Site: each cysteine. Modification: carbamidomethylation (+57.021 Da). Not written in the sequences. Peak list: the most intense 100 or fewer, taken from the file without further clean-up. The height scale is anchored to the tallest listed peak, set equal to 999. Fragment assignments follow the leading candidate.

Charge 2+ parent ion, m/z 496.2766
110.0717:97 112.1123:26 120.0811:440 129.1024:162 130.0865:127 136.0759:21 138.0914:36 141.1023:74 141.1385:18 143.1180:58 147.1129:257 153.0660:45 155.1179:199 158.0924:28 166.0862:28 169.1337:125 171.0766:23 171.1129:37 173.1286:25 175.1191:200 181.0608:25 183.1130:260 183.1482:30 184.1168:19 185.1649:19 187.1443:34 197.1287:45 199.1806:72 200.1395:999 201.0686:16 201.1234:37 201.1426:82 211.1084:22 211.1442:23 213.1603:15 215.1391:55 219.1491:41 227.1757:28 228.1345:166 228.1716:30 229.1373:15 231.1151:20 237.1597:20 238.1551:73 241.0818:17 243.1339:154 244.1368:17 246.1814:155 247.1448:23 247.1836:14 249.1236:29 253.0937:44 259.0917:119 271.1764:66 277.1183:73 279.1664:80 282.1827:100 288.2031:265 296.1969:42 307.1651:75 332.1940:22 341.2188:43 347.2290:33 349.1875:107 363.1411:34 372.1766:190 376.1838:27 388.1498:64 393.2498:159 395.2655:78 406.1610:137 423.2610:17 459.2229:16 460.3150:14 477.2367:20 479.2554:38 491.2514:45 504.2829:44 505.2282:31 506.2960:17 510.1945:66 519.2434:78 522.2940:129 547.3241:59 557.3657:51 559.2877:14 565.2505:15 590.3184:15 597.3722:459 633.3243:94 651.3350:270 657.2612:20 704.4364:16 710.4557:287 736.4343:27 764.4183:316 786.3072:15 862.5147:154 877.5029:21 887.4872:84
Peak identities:
147.1129 → y1 +K
246.1814 → y2 +V
393.2498 → y3 +F
522.2940 → y4 +E
651.3350 → y5 +E
764.4183 → y6 +I
877.5029 → y7 +L
228.1345 → b2 +NL
341.2188 → b3 +I
129.1024 → y1-H2O
130.0865 → y1-NH3
228.1716 → y2-H2O
504.2829 → y4-H2O
633.3243 → y5-H2O
211.1084 → b2-NH3
200.1395 → a2
372.1766 → int(IEE)
376.1838 → int(EFV)
388.1498 → int(EEF-H2O)
406.1610 → int(EEF)
505.2282 → int(EEFV)
519.2434 → int(IEEF)
120.0811 → Imm-F
201.1426 → a2 iso1
229.1373 → b2 iso1
247.1836 → y2 iso1
Putative IDs:
* NLIEEFVK (firm)
Mods: none
Formula: C46H74N10O14
Error: +0.1 ppm
Matched intensity: 46%
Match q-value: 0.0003
Order taken from the database: none

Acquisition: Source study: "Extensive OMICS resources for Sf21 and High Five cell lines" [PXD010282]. Organisms in this study: Spodoptera frugiperda and Trichoplusia ni. Recorded for this sample: strain: Sf21; material: cells; extract: tryptic peptides, high pH reversed-phase prefractionated; method: MaxQuant Andromeda peak list, HCD FTMS. Proteins were cut into peptides with trypsin. Fragments with a clear isotope pattern were recalculated as singly charged ions.